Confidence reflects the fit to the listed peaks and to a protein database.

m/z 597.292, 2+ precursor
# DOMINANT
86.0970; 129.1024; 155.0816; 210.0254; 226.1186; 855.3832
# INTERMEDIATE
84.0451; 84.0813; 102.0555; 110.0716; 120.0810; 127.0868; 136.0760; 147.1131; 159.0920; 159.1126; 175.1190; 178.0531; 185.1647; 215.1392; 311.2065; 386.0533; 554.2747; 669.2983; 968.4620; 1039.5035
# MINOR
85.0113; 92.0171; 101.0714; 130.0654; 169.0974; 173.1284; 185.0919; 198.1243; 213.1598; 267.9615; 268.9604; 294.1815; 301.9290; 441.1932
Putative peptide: GPALWDIYCR 0.99
Modifications: none; Theoretical neutral mass: 1192.5699 Da; Intensity explained: 55%; Bonds covered: 7 of 9; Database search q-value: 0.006; Neutral mass: 1192.569 Da
Interpreted peaks: 86.0970 [immonium L/I]; 127.0868 [a2]; 136.0760 [immonium Y]; 155.0816 [b2]; 159.0920 [immonium W]; 169.0974 [PA internal]; 175.1190 [y1]; 198.1243 [a3]; 226.1186 [b3]; 441.1932 [y3]; 554.2747 [y4]; 669.2983 [y5]; 855.3832 [y6]; 968.4620 [y7]; 1039.5035 [y8]

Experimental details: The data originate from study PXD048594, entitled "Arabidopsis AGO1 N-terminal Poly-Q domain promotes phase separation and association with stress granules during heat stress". The biological material was derived from Arabidopsis thaliana. Sample details: material: seedlings, GFP immunoprecipitate. Proteins were subjected to digestion with trypsin. Instrument for these spectra: Q Exactive Plus.